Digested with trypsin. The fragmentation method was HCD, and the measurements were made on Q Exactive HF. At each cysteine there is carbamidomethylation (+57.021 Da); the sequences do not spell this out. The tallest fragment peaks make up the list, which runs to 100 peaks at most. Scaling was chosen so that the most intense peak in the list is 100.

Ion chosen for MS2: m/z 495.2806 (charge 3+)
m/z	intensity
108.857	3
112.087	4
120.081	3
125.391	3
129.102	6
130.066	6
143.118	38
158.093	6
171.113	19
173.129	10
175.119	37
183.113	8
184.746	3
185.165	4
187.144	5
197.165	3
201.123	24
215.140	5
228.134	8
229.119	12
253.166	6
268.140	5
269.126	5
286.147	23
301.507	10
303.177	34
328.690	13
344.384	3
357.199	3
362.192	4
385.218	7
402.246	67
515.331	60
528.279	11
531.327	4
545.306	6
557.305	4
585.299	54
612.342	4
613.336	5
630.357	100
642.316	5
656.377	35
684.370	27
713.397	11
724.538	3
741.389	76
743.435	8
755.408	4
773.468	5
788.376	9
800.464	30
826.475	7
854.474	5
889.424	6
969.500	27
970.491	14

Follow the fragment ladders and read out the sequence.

The precursor ion (m/z 495.2806, charge 3+) has a neutral mass of 1482.820 Da.

Take water plus a proton (19.018) as the start and read the y series from the C-terminus:
y1 175.119: +156.101 = R
y2 303.177: +128.058 = Q
y3 402.246: +99.069 = V
y4 515.331: +113.085 = L/I
y5 630.357: +115.026 = D
y6 743.435: +113.078 = L/I
y7 800.464: +57.029 = G
MH+ - last y ion: 683.36 = a gap (residues unknown)

b ladder from the N-terminus, baseline proton = 1.007:
b ion 528.279: +527.272 = a gap (residues unknown)
b ion 585.299: +57.020 = G
b ion 684.370: +99.071 = V
b ion 741.389: +57.019 = G
b ion 854.474: +113.085 = L/I
b ion 969.500: +115.026 = D

Putting the steps together: [527.272 Da]GVGLDLVQR. This is not a full sequence. Any L could be I.

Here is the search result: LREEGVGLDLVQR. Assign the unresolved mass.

LREE accounts for the 527.272 gap (calc. 527.270).
Calculated mass 1482.815 Da; observed 1482.820 Da.

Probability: 0.99
Annotated peaks: 112.087 (imm(R-NH3)); 143.118 (internal-GL-CO); 158.093 (y1-NH3); 171.113 (internal-GL); 175.119 (y1); 201.123 (internal-LD-CO); 228.134 (internal-VQ); 229.119 (internal-LD); 253.166 (b2-NH3); 303.177 (y2); 362.192 (b7-H2O++); 385.218 (y3-NH3); 402.246 (y3); 515.331 (y4); 528.279 (b4); 557.305 (a5); 585.299 (b5); 612.342 (y5-H2O); 613.336 (y5-NH3); 630.357 (y5); 656.377 (a6); 684.370 (b6); 713.397 (a7); 741.389 (b7); 743.435 (y6); 800.464 (y7); 826.475 (a8); 854.474 (b8); 969.500 (b9)